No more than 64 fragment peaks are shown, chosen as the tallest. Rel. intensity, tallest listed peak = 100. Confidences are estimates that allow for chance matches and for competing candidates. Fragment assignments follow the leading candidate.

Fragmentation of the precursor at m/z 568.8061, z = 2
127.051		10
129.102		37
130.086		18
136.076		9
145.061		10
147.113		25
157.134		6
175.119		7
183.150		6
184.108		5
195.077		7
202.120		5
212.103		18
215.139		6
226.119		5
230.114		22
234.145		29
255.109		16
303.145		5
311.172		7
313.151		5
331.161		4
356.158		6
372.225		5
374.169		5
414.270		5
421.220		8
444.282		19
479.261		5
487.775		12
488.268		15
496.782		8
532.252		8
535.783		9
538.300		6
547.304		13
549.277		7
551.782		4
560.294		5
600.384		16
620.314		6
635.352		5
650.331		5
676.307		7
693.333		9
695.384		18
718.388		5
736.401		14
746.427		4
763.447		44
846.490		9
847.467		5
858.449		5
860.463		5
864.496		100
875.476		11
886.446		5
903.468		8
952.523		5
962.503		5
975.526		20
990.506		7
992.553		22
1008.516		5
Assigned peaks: y1-H2O = 129.102; y1-NH3 = 130.086; immonium Y = 136.076; b1 = 145.061; y1 = 147.113; internal QT-CO = 202.120; internal QT-H2O = 212.103; internal QT = 230.114; y2 = 234.145; b2-H2O = 255.109; b3-H2O = 356.158; b3 = 374.169; internal TYR = 421.220; y4 = 444.282; y8-H2O++ = 487.775; y8-NH3++ = 488.268; y8++ = 496.782; internal QTYR = 549.277; parent-NH3++ = 560.294; y5 = 600.384; b5-NH3 = 676.307; b5 = 693.333; y6-NH3 = 746.427; y6 = 763.447; y7-H2O = 846.490; y7-NH3 = 847.467; y7 = 864.496; a7 = 875.476; b7-NH3 = 886.446; b7 = 903.468; a8 = 962.503; y8-NH3 = 975.526; b8 = 990.506; y8 = 992.553
Ranking:
- (+43.01)-TQTYRPLSK: 0.99
Chemical formula: C49H81N15O16 | Theoretical neutral mass: 1135.5986 Da | Error: -0.8 ppm | Explained intensity: 73% | Bond coverage: 7 of 8 | Organism: Homo sapiens

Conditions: The sample comes from Homo sapiens. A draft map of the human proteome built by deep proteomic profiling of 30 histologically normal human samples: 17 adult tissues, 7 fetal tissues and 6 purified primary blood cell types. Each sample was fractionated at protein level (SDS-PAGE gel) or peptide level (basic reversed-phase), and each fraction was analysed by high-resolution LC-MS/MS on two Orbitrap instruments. Digest: trypsin. The experiment used HCD for fragmentation.